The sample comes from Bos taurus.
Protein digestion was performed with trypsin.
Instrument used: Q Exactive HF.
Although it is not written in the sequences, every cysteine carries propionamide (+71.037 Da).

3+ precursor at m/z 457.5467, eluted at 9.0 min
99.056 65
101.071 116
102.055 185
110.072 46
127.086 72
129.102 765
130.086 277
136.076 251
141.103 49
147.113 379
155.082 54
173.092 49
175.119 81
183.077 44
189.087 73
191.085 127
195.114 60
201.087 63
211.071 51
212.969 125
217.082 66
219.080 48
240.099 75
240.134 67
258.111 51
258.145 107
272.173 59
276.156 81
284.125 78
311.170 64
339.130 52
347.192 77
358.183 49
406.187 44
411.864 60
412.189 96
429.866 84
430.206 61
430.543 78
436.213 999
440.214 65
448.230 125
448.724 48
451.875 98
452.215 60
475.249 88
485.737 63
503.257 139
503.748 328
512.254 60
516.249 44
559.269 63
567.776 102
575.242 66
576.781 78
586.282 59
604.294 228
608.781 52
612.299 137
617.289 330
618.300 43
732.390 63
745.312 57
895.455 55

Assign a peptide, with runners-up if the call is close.
M[+15.9949]AEQYKEQAEK (very strong, 99%)

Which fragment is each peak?
mz,ion
101.071,immonium Q
102.055,immonium E
129.102,y1-H2O
130.086,y1-NH3
136.076,immonium Y
147.113,y1
155.082,b2-CH4SO
191.085,a2
219.080,b2
258.145,y2-H2O
276.156,y2
284.125,b3-CH4SO
347.192,y3
358.183,y6-NH3^2
436.213,p-CH4SO^3
448.230,y7^2
451.875,p-NH3^3
475.249,y4
503.257,y8-H2O^2
503.748,y8-NH3^2
567.776,y9-H2O^2
576.781,y9^2
586.282,y5-H2O
604.294,y5
612.299,y10^2
732.390,y6
895.455,y7

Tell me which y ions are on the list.
y1, y2, y3, y4, y5, y6, y7, y9 and y10.

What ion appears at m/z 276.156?
Ion y2 is the peak at m/z 276.156: the last 2 residues (EK), charge 1+.

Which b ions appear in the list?
b2.

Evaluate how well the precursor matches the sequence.
Expected m/z 457.5467; deviation -0.1 ppm.